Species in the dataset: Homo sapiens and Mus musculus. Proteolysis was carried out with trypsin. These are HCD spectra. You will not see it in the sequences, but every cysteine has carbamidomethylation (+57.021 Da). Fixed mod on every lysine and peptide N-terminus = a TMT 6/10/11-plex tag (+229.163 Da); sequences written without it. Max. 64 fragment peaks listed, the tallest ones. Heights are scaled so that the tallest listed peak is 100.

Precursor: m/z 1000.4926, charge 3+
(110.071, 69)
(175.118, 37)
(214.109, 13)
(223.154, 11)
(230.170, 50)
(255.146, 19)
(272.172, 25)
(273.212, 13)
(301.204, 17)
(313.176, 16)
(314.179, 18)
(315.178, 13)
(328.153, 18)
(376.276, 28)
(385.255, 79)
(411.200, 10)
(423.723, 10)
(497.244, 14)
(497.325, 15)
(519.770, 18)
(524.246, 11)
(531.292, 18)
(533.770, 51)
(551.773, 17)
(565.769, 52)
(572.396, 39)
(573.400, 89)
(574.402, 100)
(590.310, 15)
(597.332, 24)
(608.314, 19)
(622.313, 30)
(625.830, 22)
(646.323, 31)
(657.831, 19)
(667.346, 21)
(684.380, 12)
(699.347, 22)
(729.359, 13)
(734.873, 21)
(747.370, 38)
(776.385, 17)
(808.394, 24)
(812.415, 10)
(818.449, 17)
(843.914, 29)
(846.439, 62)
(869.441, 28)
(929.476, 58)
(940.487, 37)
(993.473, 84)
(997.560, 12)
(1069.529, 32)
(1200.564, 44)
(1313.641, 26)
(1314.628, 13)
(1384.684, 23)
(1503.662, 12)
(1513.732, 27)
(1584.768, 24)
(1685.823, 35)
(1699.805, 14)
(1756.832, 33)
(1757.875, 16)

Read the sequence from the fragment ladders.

The 3+ precursor at m/z 1000.4926 corresponds to a neutral mass of 2998.456 Da.

Series: y; read from: C-terminus; start: water plus a proton (19.018):
y1 175.118: +156.100 = R
y2 272.172: +97.054 = P
y3 385.255: +113.083 = L/I
y5 597.332: +212.077 = possibly D + P
y7 812.415: +215.083 = possibly N + T, or Q + S
y8 869.441: +57.026 = G
y9 940.487: +71.046 = A
y10 1069.529: +129.042 = E
y11 1200.564: +131.035 = M
y12 1313.641: +113.077 = L/I
y13 1384.684: +71.043 = A
y14 1513.732: +129.048 = E
y15 1584.768: +71.036 = A
y16 1685.823: +101.055 = T
The gap from the last y ion to the whole peptide (MH+) is 1313.64, which corresponds to an unassigned stretch

Reading from the N-terminal end, the b series starts at a proton (1.007):
b ion 531.292: +530.285 = possibly D + W, after taking off the terminal +229.16
b ion 646.323: +115.031 = D
b ion 747.370: +101.047 = T
b ion 846.439: +99.069 = V
b ion 993.473: +147.034 = M(+15.99)

Joining the ladders at b 993.473 and y 1685.823: 321.17 = an unassigned stretch

Sequence with mass gaps: (530.285 Da)DTVM(ox)(321.17 Da)TAEALMEAG(215.083 Da)(212.077 Da)LPR. Leu and Ile weigh the same, so both are written L.

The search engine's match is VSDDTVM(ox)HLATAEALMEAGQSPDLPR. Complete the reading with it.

Gap 530.285 -> (tmt)-VSD (530.290)
Gap 321.17 -> HLA (321.180)
Gap 215.083 -> QS (215.091)
Gap 212.077 -> PD (212.080)
The whole peptide comes to 2998.458 Da, against 2998.456 measured.

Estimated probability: 99%
Assignments: y1+ (175.118) | y2+ (272.172) | y3+ (385.255) | y5+ (597.332) | y7+ (812.415) | y8+ (869.441) | y9+ (940.487) | y10+ (1069.529) | y11+ (1200.564) | y12+ (1313.641) | y13+ (1384.684) | y14+ (1513.732) | y15+ (1584.768) | y16+ (1685.823) | y17+ (1756.832) | b3+ (531.292) | b4+ (646.323) | b5+ (747.370) | b6+ (846.439) | b7+ (993.473) | b8++ (565.769) | b9++ (622.313) | b10++ (657.831) | b13++ (808.394) | b14++ (843.914) | y2-NH3+ (255.146) | y6-NH3+ (667.346) | b5-H2O+ (729.359) | b7-CH4SO+ (929.476) | b11-H2O++ (699.347) | b12-H2O++ (734.873) | a6+ (818.449) | immonium H (110.071) | whole tag (230.170)